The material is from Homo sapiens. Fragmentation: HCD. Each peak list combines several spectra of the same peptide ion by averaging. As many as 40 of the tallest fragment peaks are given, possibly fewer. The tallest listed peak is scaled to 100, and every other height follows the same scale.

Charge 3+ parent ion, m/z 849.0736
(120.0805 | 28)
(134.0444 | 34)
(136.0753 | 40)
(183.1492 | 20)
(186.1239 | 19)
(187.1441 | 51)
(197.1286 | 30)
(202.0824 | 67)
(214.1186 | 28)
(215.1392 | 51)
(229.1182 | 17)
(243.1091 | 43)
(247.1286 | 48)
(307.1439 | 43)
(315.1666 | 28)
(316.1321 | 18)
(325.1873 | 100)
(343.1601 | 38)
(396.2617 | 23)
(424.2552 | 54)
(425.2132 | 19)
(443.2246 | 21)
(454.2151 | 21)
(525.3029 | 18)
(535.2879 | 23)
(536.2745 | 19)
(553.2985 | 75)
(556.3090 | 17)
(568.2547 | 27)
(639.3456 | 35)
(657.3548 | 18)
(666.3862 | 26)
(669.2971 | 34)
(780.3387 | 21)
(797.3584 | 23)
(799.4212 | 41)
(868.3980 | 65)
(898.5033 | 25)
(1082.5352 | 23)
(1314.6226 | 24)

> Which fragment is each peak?
120.0805 [immonium F], 136.0753 [immonium Y], 202.0824 [b2], 307.1439 [y2], 315.1666 [b3], 425.2132 [b4-H2O], 443.2246 [b4], 454.2151 [y3], 568.2547 [y4], 669.2971 [y5], 780.3387 [y6-NH3], 797.3584 [y6], 868.3980 [y7], 1082.5352 [y9], 1314.6226 [y11]

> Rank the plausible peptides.
SNLQENPYATLTMTLAQTNFC[+57.0215]K - 0.99

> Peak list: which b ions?
b2, b3 and b4.